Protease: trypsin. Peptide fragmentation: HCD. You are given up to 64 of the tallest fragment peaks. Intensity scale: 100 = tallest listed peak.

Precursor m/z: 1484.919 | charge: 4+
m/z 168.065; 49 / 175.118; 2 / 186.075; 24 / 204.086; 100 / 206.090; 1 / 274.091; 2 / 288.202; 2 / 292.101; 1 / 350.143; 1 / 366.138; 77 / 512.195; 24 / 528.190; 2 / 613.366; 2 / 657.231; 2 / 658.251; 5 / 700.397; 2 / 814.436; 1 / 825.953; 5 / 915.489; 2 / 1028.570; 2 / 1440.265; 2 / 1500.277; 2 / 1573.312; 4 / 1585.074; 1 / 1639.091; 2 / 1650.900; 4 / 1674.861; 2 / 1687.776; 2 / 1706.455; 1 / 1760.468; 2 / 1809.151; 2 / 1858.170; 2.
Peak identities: 175.118 (y1), 288.202 (y2), 613.366 (y5), 700.397 (y6), 814.436 (y7), 915.489 (y8), 1028.570 (y9), 1650.900 (y15), 825.953 (y15++), 168.065 (HexNAc-2H2O oxonium), 186.075 (HexNAc-H2O oxonium), 204.086 (HexNAc oxonium), 274.091 (NeuAc-H2O oxonium), 292.101 (NeuAc oxonium), 366.138 (HexHexNAc oxonium), 512.195 (HexHexNAcFuc oxonium), 528.190 (Hex2HexNAc oxonium), 657.231 (HexHexNAcNeuAc oxonium), 1500.277 (Y1++), 1573.312 (Y1+Fuc++), 1674.861 (Y2+Fuc++)
Match: RSNYTPITNVPPEVTVLTNSPVELR with an N-glycan of about 3139 Da, composition not settled, taking the precursor as the M+1 isotope peak (90%)
Neutral mass: 5935.647 Da